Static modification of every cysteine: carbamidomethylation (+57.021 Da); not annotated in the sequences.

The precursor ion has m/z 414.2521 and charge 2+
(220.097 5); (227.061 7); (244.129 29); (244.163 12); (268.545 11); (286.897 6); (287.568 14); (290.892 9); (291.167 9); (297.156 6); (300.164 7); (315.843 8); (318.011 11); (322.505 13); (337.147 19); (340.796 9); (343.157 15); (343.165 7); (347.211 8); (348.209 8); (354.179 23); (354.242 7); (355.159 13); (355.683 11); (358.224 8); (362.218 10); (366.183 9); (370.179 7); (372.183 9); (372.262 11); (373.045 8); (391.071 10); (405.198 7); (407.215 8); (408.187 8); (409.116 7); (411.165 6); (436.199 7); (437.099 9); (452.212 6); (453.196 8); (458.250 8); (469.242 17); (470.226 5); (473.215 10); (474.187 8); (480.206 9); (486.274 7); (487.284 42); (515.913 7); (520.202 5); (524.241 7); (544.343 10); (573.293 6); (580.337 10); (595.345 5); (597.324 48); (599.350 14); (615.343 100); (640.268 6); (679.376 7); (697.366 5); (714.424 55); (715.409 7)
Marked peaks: 244.163 is y2+; 372.262 is y3+; 487.284 is y4+; 615.343 is y5+; 714.424 is y6+; 597.324 is y5-H2O+; 343.157 is VQD internal; 372.183 is QDK internal
Suggested sequence: IVQDKPK
P(correct): 98%
Formula: C37H66N10O11; Calculated mass: 826.4913 Da; Precursor mass error: -1.9 ppm; Cleavages seen: 5 of 6; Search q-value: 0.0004; Taxon: Caulobacter vibrioides; Order taken from the database: P6-K7

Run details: The sample derives from Caulobacter vibrioides NA1000. Recorded for this sample: strain: NA1000; material: whole cells. Peptides were produced with trypsin as the protease. The data come from timsTOF Pro.